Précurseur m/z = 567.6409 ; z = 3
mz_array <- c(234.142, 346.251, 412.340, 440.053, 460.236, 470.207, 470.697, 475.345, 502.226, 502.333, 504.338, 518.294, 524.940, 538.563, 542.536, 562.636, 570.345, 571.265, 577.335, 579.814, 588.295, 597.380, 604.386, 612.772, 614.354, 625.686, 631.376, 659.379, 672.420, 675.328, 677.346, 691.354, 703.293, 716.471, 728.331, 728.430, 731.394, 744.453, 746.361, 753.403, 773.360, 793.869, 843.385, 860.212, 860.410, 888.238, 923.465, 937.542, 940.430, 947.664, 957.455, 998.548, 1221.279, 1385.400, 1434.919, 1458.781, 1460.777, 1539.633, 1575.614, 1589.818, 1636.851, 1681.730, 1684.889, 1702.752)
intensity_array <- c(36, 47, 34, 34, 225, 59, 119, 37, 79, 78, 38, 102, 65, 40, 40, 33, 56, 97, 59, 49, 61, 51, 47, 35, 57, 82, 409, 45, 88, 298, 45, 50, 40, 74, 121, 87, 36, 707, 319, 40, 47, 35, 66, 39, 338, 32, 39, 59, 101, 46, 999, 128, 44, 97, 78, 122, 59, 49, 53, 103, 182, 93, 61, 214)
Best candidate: LEKFLIPNASQPESK
Assignment confidence: 99%
Other possibilities: none found
Mods: none
Chemical formula: C77H125N19O24
Calculated mass: 1699.9145 Da
Precursor mass error: -8.0 ppm
Intensity explained: 57%
Protein: 14-3-3 protein zeta/delta (Ywhaz, P63101)
Location: 101-115
Neutral mass: 1699.901 Da
Peaks accounted for: 234.142 [y2]; 460.236 [y4]; 502.333 [internal KFLI]; 518.294 [b4]; 571.265 [y5-NH3]; 588.295 [y5]; 614.354 [b5-NH3]; 631.376 [b5]; 675.328 [y6]; 744.453 [b6]; 746.361 [y7]; 843.385 [y8-NH3]; 860.410 [y8]; 937.542 [b8-H2O]; 940.430 [y9-NH3]; 957.455 [y9]; 1458.781 [y13]

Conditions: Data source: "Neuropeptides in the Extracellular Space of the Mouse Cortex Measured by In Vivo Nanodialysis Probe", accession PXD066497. The sample was taken from Mus musculus. Neuropeptides in the extracellular space of mouse primary somatosensory cortex were sampled in vivo with a membrane-free silicon nanodialysis probe and analysed by LC-MS (DDA-PASEF discovery, PRM-PASEF targeted). Somatosensory cortex tissue extracts were analysed by DDA to build a spectral library and to compare peptides with local mRNA expression. The peptides went into the measurement without being digested by a protease. Spectra were acquired on timsTOF Pro.